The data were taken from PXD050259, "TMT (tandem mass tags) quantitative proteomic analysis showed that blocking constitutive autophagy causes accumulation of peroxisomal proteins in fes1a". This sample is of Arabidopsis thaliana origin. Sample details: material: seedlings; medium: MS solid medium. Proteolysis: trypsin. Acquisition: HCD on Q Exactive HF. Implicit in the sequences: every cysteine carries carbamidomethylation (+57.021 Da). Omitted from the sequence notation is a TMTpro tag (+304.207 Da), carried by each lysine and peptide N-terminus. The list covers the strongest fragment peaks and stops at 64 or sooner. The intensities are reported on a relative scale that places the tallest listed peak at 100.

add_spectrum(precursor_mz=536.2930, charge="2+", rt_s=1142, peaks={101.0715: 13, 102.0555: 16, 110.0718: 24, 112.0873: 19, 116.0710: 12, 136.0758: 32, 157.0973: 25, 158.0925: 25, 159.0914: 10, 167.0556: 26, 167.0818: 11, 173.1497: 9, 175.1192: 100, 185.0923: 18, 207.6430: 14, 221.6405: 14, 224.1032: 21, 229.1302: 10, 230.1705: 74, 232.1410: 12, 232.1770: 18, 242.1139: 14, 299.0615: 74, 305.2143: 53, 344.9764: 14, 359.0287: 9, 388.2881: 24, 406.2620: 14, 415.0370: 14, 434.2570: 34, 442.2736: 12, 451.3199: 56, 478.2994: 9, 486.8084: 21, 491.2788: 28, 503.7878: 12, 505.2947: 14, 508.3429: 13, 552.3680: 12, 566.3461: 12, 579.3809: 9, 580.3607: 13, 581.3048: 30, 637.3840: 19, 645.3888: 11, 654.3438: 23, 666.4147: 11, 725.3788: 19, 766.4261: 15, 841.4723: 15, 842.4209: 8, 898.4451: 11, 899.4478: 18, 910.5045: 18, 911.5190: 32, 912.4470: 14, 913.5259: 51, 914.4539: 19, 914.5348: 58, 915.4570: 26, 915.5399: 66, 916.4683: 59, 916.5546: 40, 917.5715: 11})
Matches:
#1 GEYATAR	good, 95%
Molecular formula: C40[13C]7H75N11[15N]2O15; Calculated mass: 1070.5681 Da; Mass error: +3.1 ppm; Backbone bonds with an ion: 4 of 6; Termini: one end was not made by the enzyme
Annotated peaks:
ion	m/z
imm. E	102.0555
imm. R-NH3	112.0873
imm. Y	136.0758
y1-NH3	158.0925
y1	175.1192
y2-NH3	229.1302
cleaved tag	305.2143
b2	491.2788
y5	581.3048
b3	654.3438
b4	725.3788